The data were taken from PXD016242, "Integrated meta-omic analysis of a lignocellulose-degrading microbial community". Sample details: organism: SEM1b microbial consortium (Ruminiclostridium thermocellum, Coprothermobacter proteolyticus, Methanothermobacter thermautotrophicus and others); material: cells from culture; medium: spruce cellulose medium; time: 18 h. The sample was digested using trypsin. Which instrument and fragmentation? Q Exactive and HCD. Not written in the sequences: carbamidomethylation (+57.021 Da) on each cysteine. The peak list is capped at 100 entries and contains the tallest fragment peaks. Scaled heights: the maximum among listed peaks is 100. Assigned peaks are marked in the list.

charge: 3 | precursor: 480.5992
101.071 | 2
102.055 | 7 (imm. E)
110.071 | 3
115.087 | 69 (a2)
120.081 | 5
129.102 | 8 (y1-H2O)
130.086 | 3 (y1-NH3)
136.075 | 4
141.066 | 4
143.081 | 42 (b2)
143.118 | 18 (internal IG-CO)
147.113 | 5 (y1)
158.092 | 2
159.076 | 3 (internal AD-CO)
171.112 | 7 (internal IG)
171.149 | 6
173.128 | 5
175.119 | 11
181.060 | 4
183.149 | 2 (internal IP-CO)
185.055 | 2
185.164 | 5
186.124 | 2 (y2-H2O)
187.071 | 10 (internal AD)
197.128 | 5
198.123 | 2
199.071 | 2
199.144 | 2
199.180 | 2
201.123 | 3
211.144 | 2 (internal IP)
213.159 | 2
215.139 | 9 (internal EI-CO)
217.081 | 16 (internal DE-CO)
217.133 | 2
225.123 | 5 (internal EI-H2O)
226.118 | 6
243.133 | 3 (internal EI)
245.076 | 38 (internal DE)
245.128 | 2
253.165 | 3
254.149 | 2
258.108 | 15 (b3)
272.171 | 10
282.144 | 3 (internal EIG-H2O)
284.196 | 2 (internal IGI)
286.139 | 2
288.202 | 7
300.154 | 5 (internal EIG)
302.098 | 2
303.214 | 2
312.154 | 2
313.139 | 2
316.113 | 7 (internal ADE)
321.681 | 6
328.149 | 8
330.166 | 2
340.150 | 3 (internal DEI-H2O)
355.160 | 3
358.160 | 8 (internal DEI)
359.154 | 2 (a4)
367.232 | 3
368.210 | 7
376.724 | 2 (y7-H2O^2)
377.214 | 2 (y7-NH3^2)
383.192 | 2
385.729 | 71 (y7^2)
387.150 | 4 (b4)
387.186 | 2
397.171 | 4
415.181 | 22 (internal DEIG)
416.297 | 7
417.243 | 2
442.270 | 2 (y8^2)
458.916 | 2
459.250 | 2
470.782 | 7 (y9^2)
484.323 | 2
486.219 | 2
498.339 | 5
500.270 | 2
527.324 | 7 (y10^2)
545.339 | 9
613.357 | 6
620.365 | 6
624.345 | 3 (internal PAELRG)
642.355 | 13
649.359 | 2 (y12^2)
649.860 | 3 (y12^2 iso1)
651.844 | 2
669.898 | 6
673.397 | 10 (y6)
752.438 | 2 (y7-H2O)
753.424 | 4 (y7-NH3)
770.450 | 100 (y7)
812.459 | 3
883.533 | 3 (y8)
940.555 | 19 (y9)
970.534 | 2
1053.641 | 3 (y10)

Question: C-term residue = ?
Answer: Lysine, written K.

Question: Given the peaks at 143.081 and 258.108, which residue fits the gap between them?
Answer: The separation is 115.027, consistent with aspartate (D) at residue mass 115.027.

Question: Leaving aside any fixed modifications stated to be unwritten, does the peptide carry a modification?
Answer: No modification to report.

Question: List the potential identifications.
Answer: AADEIGIPAELRGK 99%